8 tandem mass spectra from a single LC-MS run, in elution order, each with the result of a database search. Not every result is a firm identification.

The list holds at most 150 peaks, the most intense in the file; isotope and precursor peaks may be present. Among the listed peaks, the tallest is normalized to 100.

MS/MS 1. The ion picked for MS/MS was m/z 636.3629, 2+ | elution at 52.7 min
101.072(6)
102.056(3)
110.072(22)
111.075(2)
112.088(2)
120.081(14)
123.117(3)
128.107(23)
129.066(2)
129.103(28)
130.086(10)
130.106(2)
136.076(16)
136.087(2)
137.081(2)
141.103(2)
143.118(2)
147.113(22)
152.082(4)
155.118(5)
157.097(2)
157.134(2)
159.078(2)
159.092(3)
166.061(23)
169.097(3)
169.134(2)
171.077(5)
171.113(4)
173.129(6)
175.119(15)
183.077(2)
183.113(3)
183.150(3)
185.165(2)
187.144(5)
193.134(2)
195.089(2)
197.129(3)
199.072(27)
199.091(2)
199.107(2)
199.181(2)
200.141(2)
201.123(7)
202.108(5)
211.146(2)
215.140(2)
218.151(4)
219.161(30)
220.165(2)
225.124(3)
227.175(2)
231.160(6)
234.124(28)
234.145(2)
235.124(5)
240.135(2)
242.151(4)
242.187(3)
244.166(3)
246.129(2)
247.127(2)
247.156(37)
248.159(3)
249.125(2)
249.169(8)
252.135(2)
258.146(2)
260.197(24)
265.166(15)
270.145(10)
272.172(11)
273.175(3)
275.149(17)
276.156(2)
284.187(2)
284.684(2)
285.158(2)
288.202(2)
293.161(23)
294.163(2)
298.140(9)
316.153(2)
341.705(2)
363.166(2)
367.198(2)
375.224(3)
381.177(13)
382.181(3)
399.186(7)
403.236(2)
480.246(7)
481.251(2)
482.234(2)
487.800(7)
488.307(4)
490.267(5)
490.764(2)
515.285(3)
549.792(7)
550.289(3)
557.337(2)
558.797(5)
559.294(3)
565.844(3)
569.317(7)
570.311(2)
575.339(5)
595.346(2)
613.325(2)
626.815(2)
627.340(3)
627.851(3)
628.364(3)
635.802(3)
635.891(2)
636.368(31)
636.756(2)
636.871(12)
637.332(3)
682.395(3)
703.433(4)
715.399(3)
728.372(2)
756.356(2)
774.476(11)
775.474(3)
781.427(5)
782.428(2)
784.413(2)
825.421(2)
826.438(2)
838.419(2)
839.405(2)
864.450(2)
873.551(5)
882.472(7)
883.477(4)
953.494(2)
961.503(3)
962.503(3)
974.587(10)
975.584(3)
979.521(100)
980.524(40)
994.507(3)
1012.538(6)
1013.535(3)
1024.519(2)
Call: [Delta:H(2)C(2)]-DGVTVAKSIDLK
How sure: 0.85
Modified residues: an acetaldehyde adduct on the N-terminus; Intensity explained: 29%; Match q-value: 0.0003; Source protein: 60 kDa heat shock protein, mitochondrial (Hspd1, P63038); Protein's organism: Mus musculus
Ion assignments:
- 147.113: y(1)
- 260.197: y(2)
- 375.224: y(3)
- 488.307: y(4)
- 575.339: y(5)
- 703.433: y(6)
- 774.476: y(7)
- 974.587: y(9)
- 487.800: y(9)^2+
- 565.844: y(11)^2+
- 199.072: b(2)
- 298.140: b(3)
- 399.186: b(4)
- 784.413: b(8)
- 1012.538: b(10)
- 129.103: y(1)-H2O
- 130.086: y(1)-NH3
- 242.187: y(2)-H2O
- 381.177: b(4)-H2O
- 480.246: b(5)-H2O
- 171.077: a(2)
- 270.145: a(3)
- 627.851: prec-NH3^2+
- 636.368: prec^2+
- 240.135: internal-GVT-H2O
- 258.146: internal-GVT
- 316.153: internal-SID
- 130.106: y(1)-H2O M+1
- 382.181: b(4)-H2O M+1
- 481.251: b(5)-H2O M+1
- 636.871: prec^2+ M+1
- 775.474: y(7) M+1
- 975.584: y(9) M+1
- 1013.535: b(10) M+1

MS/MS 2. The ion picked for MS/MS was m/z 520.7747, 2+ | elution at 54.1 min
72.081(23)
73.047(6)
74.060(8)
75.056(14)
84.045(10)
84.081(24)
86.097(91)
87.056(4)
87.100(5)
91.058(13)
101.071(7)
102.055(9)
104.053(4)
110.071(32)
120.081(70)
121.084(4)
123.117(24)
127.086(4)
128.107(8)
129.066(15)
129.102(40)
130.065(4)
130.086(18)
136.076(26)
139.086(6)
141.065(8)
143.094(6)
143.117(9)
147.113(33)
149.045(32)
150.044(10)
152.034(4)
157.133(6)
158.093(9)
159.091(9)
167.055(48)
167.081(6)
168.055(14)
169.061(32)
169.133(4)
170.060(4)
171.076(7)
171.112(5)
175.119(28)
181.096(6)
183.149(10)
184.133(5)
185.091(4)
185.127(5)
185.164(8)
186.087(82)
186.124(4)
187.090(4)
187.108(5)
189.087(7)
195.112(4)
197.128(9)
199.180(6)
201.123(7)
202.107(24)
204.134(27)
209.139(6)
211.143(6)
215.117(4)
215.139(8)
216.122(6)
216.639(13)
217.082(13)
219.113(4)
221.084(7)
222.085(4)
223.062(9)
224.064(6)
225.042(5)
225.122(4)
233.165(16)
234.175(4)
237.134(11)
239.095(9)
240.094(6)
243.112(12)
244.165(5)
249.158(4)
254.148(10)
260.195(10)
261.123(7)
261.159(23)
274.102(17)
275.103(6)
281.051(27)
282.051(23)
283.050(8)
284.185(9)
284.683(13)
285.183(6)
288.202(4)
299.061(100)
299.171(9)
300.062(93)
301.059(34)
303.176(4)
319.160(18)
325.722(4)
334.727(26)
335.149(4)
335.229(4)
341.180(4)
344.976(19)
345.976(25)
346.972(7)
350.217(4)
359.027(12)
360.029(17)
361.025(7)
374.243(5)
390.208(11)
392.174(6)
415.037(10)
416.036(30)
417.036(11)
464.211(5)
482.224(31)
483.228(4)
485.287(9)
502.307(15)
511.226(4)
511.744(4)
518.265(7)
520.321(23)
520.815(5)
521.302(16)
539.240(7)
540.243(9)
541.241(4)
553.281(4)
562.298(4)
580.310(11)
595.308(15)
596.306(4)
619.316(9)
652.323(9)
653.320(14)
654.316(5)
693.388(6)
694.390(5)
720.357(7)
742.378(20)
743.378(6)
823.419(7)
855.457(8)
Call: GQIFIYDGK
How sure: 0.99
Modified residues: none; Formula: C49H73N11O14; Intensity explained: 30%; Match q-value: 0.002; Source protein: WD repeat-containing protein 1 (Wdr1, O88342); Protein's organism: Mus musculus; Cleavage: one end was not made by the enzyme
Ion assignments:
- 147.113: y(1)
- 204.134: y(2)
- 319.160: y(3)
- 482.224: y(4)
- 595.308: y(5)
- 742.378: y(6)
- 855.457: y(7)
- 186.087: b(2)
- 299.171: b(3)
- 129.102: y(1)-H2O
- 130.086: y(1)-NH3
- 186.124: y(2)-H2O
- 187.108: y(2)-NH3
- 464.211: y(4)-H2O
- 169.061: b(2)-NH3
- 158.093: a(2)
- 374.243: internal-IFI
- 84.045: immonium Q-NH3
- 84.081: immonium K-NH3
- 86.097: immonium L/I
- 101.071: immonium Q
- 120.081: immonium F
- 136.076: immonium Y
- 87.100: immonium L/I M+1
- 121.084: immonium F M+1
- 187.090: b(2) M+1
- 483.228: y(4) M+1
- 596.306: y(5) M+1
- 743.378: y(6) M+1

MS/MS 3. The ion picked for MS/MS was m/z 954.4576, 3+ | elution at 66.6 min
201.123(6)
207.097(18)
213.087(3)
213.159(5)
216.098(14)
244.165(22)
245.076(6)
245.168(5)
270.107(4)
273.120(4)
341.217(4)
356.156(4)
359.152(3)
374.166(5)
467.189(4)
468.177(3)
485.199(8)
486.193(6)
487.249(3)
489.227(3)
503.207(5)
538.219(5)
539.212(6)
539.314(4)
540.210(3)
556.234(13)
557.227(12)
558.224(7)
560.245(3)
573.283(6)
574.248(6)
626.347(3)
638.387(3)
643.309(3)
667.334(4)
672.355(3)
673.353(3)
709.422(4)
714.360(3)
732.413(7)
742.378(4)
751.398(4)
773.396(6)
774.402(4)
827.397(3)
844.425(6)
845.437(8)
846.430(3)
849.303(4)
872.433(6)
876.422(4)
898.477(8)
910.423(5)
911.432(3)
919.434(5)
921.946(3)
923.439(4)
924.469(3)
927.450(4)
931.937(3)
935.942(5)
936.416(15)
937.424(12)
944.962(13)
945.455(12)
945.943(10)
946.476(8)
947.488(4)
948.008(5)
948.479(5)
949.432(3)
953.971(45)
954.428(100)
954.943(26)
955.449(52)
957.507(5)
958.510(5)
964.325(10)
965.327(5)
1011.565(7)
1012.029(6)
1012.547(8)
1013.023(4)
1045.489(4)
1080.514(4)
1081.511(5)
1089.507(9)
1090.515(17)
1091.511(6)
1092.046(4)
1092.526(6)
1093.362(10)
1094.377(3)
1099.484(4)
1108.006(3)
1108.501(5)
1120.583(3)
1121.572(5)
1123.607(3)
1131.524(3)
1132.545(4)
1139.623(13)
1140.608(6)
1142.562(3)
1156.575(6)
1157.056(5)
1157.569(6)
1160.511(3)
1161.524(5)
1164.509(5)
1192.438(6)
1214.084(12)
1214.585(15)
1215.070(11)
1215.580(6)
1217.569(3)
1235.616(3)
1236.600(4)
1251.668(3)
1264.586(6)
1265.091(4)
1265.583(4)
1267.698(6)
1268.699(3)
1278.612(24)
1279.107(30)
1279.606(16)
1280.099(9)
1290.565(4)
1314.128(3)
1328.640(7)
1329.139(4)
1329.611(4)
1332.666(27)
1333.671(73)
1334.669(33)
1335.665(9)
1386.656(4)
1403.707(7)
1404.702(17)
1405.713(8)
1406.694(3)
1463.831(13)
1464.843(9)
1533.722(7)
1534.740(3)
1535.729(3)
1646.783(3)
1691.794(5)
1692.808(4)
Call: VIQATTHFLQKPVPGFEEC[Carbamidomethyl]EDEVTS
How sure: 0.99
Modified residues: carbamidomethylation on C19; Formula: C126H193N31O43S; Intensity explained: 17%; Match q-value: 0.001; Source protein: Protein farnesyltransferase subunit beta (Fntb, Q8K2I1); Protein's organism: Mus musculus; Cleavage: one end was not made by the enzyme
Ion assignments:
- 207.097: y(2)
- 213.159: b(2)
- 341.217: b(3)
- 751.398: b(7)
- 898.477: b(8)
- 1011.565: b(9)
- 1139.623: b(10)
- 1267.698: b(11)
- 1463.831: b(13)
- 732.413: b(13)^2+
- 1012.029: b(18)^2+
- 1092.046: b(19)^2+
- 1156.575: b(20)^2+
- 1214.084: b(21)^2+
- 1278.612: b(22)^2+
- 1214.585: b(21)^2+ M+1
- 1268.699: b(11) M+1
- 1279.107: b(22)^2+ M+1
- 1279.606: b(22)^2+ M+2
- 1280.099: b(22)^2+ M+3
- 1464.843: b(13) M+1

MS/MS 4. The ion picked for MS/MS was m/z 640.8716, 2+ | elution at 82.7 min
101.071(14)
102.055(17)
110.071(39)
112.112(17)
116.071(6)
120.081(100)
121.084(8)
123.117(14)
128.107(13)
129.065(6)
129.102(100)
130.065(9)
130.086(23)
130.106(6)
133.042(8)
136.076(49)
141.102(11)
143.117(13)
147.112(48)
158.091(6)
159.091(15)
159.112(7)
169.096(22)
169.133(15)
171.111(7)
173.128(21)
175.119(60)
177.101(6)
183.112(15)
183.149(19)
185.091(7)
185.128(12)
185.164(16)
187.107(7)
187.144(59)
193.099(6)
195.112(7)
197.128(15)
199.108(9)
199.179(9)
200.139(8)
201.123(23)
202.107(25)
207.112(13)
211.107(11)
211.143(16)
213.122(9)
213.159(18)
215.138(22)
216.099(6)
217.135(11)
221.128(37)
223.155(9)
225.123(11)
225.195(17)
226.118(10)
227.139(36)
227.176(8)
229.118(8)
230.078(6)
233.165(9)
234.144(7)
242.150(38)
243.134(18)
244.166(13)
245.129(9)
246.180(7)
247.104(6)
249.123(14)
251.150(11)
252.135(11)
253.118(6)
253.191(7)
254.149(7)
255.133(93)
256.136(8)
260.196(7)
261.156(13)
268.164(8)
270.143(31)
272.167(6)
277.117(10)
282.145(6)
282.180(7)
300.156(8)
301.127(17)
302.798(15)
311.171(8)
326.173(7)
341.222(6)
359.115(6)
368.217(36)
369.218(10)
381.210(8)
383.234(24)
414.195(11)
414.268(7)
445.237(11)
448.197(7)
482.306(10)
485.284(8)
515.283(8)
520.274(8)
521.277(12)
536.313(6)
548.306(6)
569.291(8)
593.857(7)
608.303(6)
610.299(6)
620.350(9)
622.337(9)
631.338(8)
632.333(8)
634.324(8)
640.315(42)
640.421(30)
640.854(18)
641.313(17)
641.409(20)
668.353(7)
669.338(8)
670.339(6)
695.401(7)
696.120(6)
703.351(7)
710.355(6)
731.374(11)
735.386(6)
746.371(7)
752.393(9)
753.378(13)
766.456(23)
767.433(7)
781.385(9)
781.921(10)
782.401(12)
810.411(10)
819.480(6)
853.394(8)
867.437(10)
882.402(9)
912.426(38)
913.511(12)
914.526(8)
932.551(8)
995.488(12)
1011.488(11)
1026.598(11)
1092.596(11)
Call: [Delta:H(2)C(2)]-LDLFANVVHVK
How sure: 0.80
Ion assignments:
- 147.112: y(1)
- 246.180: y(2)
- 383.234: y(3)
- 482.306: y(4)
- 766.456: y(7)
- 913.511: y(8)
- 1026.598: y(9)
- 255.133: b(2)
- 368.217: b(3)
- 515.283: b(4)
- 129.102: y(1)-H2O
- 130.086: y(1)-NH3
- 782.401: b(7)-NH3
- 112.112: a(1)
- 227.139: a(2)
- 110.071: immonium H
- 120.081: immonium F
- 121.084: immonium F M+1
- 130.106: y(1)-H2O M+1
- 256.136: b(2) M+1
- 369.218: b(3) M+1

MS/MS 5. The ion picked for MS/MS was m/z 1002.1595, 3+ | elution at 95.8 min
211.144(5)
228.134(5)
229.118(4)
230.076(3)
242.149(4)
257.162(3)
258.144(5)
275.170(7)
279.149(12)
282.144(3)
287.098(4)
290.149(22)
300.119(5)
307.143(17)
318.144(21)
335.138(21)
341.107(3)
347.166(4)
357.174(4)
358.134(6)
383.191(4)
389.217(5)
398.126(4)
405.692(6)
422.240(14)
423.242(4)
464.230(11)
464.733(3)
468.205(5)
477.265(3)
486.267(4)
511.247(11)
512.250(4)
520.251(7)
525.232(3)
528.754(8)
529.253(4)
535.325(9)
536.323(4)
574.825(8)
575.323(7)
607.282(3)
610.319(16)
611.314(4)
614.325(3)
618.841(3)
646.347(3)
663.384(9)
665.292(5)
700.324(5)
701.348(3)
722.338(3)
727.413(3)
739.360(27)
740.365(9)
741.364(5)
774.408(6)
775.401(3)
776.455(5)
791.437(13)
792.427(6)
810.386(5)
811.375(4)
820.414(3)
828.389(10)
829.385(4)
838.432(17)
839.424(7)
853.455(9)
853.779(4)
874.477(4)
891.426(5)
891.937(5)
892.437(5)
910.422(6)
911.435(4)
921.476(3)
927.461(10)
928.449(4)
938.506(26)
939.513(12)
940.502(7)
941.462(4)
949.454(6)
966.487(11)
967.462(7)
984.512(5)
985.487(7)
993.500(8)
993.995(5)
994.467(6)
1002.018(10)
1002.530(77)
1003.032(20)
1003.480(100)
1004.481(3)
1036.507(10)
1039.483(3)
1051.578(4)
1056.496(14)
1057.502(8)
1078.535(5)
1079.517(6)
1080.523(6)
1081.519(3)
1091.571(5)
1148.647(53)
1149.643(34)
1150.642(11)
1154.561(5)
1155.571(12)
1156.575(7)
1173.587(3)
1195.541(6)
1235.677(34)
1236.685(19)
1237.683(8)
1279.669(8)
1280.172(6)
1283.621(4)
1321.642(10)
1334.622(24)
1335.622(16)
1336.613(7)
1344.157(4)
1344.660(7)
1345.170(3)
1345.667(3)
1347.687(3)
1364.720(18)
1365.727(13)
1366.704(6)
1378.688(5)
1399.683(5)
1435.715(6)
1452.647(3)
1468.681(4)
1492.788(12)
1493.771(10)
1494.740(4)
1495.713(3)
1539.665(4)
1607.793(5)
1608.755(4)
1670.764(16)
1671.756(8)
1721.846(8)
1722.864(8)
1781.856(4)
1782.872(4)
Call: [Delta:H(2)C(2)]-QYPPSTQVEVQNDGAESPIFQQLFQK
How sure: 0.85
Modified residues: an acetaldehyde adduct on the N-terminus; Intensity explained: 45%; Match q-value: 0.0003; Source protein: Villin-1 (Vil1, Q62468); Protein's organism: Mus musculus
Ion assignments:
- 275.170: y(2)
- 422.240: y(3)
- 535.325: y(4)
- 663.384: y(5)
- 791.437: y(6)
- 938.506: y(7)
- 1051.578: y(8)
- 1148.647: y(9)
- 574.825: y(9)^2+
- 1235.677: y(10)
- 1364.720: y(11)
- 1492.788: y(13)
- 1607.793: y(14)
- 1721.846: y(15)
- 1344.157: y(24)^2+
- 318.144: b(2)
- 700.324: b(6)
- 828.389: b(7)
- 927.461: b(8)
- 1056.496: b(9)
- 1155.571: b(10)
- 1283.621: b(11)
- 257.162: y(2)-H2O
- 258.144: y(2)-NH3
- 646.347: y(5)-NH3
- 774.408: y(6)-NH3
- 921.476: y(7)-NH3
- 1347.687: y(11)-NH3
- 966.487: y(17)-NH3^2+
- 810.386: b(7)-H2O
- 811.375: b(7)-NH3
- 910.422: b(8)-NH3
- 1039.483: b(9)-NH3
- 290.149: a(2)
- 211.144: internal-PI
- 228.134: internal-QV
- 229.118: internal-VE
- 230.076: internal-ND
- 242.149: internal-QL
- 282.144: internal-PPS
- 287.098: internal-NDG
- 357.174: internal-QVE
- 358.134: internal-QND
- 383.191: internal-PPST
- 389.217: internal-IFQ
- 486.267: internal-PIFQ
- 511.247: internal-PPSTQ
- 610.319: internal-PPSTQV
- 614.325: internal-PIFQQ
- 727.413: internal-PIFQQL
- 423.242: y(3) M+1
- 512.250: internal-PPSTQ M+1
- 575.323: y(9)^2+ M+1
- 829.385: b(7) M+1
- 939.513: y(7) M+1
- 1057.502: b(9) M+1
- 1149.643: y(9) M+1
- 1150.642: y(9) M+2
- 1156.575: b(10) M+1
- 1236.685: y(10) M+1
- 1237.683: y(10) M+2
- 1344.660: y(24)^2+ M+1
- 1345.170: y(24)^2+ M+2
- 1345.667: y(24)^2+ M+3
- 1365.727: y(11) M+1

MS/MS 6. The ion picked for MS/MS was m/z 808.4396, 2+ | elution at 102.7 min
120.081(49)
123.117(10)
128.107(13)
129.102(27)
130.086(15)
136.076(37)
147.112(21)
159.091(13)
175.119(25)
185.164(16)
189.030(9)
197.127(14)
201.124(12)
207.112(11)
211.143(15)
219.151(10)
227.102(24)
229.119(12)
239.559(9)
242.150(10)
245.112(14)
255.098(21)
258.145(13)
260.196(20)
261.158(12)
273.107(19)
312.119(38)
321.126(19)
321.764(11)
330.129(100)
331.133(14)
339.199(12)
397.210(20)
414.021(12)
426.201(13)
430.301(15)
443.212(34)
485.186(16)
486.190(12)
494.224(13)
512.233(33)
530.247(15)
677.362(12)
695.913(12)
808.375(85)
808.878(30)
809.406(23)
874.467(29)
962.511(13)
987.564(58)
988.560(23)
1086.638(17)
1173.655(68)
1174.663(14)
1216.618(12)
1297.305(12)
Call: [Acetyl]-TEGLSVLNQAMAVIK
How sure: 0.85
Modified residues: acetylation on the N-terminus; Formula: C70H122N18O23S; Intensity explained: 48%; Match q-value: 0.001; Source protein: Eukaryotic translation initiation factor 2 subunit 1 (Eif2s1, Q6ZWX6); Protein's organism: Mus musculus
Ion assignments:
- 147.112: y(1)
- 260.196: y(2)
- 430.301: y(4)
- 987.564: y(9)
- 1086.638: y(10)
- 1173.655: y(11)
- 273.107: b(2)
- 330.129: b(3)
- 443.212: b(4)
- 530.247: b(5)
- 129.102: y(1)-H2O
- 130.086: y(1)-NH3
- 255.098: b(2)-H2O
- 312.119: b(3)-H2O
- 512.233: b(5)-H2O
- 245.112: a(2)
- 201.124: internal-LS
- 258.145: internal-GLS
- 331.133: b(3) M+1
- 988.560: y(9) M+1
- 1174.663: y(11) M+1

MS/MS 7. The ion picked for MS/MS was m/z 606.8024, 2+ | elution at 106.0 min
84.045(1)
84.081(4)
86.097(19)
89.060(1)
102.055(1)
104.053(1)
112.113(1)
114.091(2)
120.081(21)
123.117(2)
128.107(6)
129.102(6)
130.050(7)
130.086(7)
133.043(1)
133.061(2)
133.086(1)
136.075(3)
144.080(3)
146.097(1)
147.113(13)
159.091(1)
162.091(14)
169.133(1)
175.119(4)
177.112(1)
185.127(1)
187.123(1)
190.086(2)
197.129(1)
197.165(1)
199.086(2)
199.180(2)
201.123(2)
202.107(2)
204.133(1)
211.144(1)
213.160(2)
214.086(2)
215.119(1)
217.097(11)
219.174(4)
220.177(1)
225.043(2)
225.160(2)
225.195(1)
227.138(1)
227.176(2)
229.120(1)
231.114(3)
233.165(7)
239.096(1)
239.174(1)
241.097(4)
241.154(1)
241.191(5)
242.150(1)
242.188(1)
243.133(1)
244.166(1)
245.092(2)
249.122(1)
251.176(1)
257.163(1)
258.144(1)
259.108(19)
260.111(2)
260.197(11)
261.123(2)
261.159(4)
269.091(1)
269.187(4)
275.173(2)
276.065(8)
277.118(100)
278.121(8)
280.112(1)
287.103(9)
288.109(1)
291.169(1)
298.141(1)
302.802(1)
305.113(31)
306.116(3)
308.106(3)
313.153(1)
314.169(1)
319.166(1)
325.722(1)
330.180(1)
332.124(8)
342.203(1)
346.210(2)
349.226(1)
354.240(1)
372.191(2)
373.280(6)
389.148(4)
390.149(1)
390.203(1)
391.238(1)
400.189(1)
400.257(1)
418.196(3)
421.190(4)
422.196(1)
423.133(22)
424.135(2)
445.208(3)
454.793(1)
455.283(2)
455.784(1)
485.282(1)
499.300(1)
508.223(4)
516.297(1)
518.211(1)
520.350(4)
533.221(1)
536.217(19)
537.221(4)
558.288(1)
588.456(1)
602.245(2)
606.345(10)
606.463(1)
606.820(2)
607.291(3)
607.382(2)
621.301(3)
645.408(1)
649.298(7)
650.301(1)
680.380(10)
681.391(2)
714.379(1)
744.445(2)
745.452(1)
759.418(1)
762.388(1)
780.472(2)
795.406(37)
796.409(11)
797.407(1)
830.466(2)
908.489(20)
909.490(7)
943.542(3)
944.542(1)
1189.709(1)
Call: [Acetyl]-DFIDC[Carbamidomethyl]FLIK
How sure: 0.75
Ion assignments:
- 147.113: y(1)
- 260.197: y(2)
- 373.280: y(3)
- 520.350: y(4)
- 680.380: y(5)
- 795.406: y(6)
- 908.489: y(7)
- 305.113: b(2)
- 418.196: b(3)
- 533.221: b(4)
- 129.102: y(1)-H2O
- 130.086: y(1)-NH3
- 242.188: y(2)-H2O
- 287.103: b(2)-H2O
- 400.189: b(3)-H2O
- 130.050: a(1)
- 277.118: a(2)
- 390.203: a(3)
- 199.180: internal-LI-CO
- 201.123: internal-ID-CO
- 227.176: internal-LI
- 229.120: internal-ID
- 233.165: internal-FI-CO
- 261.159: internal-FI
- 276.065: internal-DC[Carbamidomethyl]
- 280.112: internal-C[Carbamidomethyl]F-CO
- 308.106: internal-C[Carbamidomethyl]F
- 389.148: internal-IDC[Carbamidomethyl]
- 421.190: internal-C[Carbamidomethyl]FL
- 423.133: internal-DC[Carbamidomethyl]F
- 536.217: internal-FIDC[Carbamidomethyl]
- 84.081: immonium K-NH3
- 86.097: immonium L/I
- 120.081: immonium F
- 133.043: immonium C(cam)
- 278.121: a(2) M+1
- 288.109: b(2)-H2O M+1
- 306.116: b(2) M+1
- 390.149: internal-IDC[Carbamidomethyl] M+1
- 422.196: internal-C[Carbamidomethyl]FL M+1
- 424.135: internal-DC[Carbamidomethyl]F M+1
- 537.221: internal-FIDC[Carbamidomethyl] M+1
- 796.409: y(6) M+1
- 797.407: y(6) M+2
- 909.490: y(7) M+1

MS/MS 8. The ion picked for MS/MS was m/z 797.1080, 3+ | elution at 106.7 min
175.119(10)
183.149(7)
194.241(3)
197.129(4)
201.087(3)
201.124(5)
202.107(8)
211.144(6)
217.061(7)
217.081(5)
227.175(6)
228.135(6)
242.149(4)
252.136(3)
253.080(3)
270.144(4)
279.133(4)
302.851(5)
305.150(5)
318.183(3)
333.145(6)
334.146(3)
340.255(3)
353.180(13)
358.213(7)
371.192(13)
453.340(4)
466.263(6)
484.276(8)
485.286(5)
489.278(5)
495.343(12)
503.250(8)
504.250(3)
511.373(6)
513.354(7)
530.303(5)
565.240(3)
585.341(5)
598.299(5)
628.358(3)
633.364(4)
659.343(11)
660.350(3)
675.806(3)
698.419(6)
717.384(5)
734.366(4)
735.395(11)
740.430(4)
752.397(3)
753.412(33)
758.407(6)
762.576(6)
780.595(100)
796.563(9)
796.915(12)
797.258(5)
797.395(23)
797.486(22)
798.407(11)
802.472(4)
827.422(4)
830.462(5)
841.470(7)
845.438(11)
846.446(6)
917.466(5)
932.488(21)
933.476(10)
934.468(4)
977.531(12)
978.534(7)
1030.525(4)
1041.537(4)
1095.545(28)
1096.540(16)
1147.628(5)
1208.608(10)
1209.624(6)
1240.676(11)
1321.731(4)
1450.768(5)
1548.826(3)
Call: [Acetyl]-LNTIPLFVQLLYSSVENIQR
How sure: 0.90
Modified residues: acetylation on the N-terminus; Formula: C110H177N27O32; Intensity explained: 30%; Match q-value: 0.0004; Source protein: Junction plakoglobin (Jup, Q02257); Protein's organism: Mus musculus
Ion assignments:
- 175.119: y(1)
- 530.303: y(4)
- 659.343: y(5)
- 758.407: y(6)
- 845.438: y(7)
- 932.488: y(8)
- 1095.545: y(9)
- 1208.608: y(10)
- 1321.731: y(11)
- 1548.826: y(13)
- 270.144: b(2)
- 371.192: b(3)
- 484.276: b(4)
- 841.470: b(7)
- 827.422: y(7)-H2O
- 252.136: b(2)-H2O
- 353.180: b(3)-H2O
- 466.263: b(4)-H2O
- 242.149: a(2)
- 358.213: internal-PLF
- 585.341: internal-PLFVQ
- 698.419: internal-PLFVQL
- 660.350: y(5) M+1
- 846.446: y(7) M+1
- 1096.540: y(9) M+1

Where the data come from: Biological source: Mus musculus. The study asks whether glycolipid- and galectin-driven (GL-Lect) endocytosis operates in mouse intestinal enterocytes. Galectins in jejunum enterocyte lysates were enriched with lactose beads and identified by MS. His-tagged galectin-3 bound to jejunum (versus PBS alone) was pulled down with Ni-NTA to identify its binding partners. The sample: strain: C57BL/6; material: jejunum enterocytes. The digesting enzyme was trypsin. The fragmentation method was HCD.